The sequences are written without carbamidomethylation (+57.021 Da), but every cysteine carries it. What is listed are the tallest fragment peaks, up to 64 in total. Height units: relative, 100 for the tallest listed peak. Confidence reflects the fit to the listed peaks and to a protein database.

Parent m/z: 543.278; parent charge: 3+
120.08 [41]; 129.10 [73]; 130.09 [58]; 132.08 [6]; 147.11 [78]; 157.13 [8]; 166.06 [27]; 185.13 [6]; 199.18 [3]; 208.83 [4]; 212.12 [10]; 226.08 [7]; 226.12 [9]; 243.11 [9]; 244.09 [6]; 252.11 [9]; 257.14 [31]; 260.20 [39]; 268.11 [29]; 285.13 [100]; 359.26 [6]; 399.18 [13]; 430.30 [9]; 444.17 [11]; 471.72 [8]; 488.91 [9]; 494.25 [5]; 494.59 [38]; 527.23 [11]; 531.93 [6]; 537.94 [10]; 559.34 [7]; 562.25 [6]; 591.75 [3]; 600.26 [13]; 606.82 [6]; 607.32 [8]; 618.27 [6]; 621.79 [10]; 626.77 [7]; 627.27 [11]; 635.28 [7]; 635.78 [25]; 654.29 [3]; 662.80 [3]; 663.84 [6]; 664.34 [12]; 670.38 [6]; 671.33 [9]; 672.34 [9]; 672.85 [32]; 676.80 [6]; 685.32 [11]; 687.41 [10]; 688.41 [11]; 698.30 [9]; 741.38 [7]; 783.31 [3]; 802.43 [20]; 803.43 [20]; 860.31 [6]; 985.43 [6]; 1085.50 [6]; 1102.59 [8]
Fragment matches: 147.11: y(1) | 260.20: y(2) | 359.26: y(3) | 430.30: y(4) | 559.34: y(5) | 687.41: y(6) | 802.43: y(7) | 672.34: y(12)²⁺ | 494.25: y(13)³⁺ | 285.13: b(2) | 399.18: b(3) | 527.23: b(4) | 698.30: b(6) | 635.28: b(11)²⁺ | 129.10: y(1)-H2O | 130.09: y(1)-NH3 | 670.38: y(6)-NH3 | 606.82: y(11)-NH3²⁺ | 663.84: y(12)-NH3²⁺ | 626.77: b(11)-NH3²⁺ | 257.14: a(2) | 243.11: int(NQ) | 244.09: int(DQ) | 252.11: int(HN) | 444.17: int(DQEA) | 120.08: imm. F | 627.27: b(11)-NH3²⁺ isotope | 803.43: y(7) isotope
Interpretation: FHNQGNKDQEAVIK
Conf.: 99%
Mods: none
Monoisotopic mass: 1626.8114 Da
Backbone bonds with an ion: 12 of 13
Protein match: DsbA oxidoreductase (RAM_34970, A0A9R0P391)
Organism: Amycolatopsis mediterranei
Measured neutral mass: 1626.812 Da
Residues the ladder does not order: G5-N6

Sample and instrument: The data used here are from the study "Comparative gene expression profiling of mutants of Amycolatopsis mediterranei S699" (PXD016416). Taxon: Amycolatopsis mediterranei S699. Conditions of this sample: material: cells. The protease used was trypsin. Recorded on Q Exactive.